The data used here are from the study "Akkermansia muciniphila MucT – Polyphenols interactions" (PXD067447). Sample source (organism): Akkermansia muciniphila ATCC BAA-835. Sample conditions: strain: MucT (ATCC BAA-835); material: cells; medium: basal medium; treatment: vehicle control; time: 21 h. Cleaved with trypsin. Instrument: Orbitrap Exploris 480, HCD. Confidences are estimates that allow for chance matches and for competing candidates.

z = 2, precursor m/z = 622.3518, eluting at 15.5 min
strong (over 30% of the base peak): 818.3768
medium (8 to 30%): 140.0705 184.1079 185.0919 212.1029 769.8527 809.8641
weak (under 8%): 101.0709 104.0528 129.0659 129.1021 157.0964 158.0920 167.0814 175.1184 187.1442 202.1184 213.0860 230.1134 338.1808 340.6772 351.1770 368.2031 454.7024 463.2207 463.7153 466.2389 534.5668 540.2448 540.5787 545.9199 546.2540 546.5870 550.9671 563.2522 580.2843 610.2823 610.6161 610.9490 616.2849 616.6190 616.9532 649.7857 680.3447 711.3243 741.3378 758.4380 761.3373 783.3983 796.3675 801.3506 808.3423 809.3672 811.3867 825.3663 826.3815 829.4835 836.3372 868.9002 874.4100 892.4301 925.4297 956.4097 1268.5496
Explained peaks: y9 at 829.4835 | y1-H2O at 129.1021 | a2 at 158.0920 | y8 at 758.4380
Ranking:
#1 NATKAAGEIAGLK	60%
Probable second peptide in the scan: QTPGGRPTNMNMNQYR/3 at m/z 622.29, with y1 at 175.1184 | b2 at 230.1134 | y2 at 338.1808 | y3 at 466.2389 | y4 at 580.2843 | y5 at 711.3243 | y6 at 825.3663 | y7 at 956.4097 | y10 at 1268.5496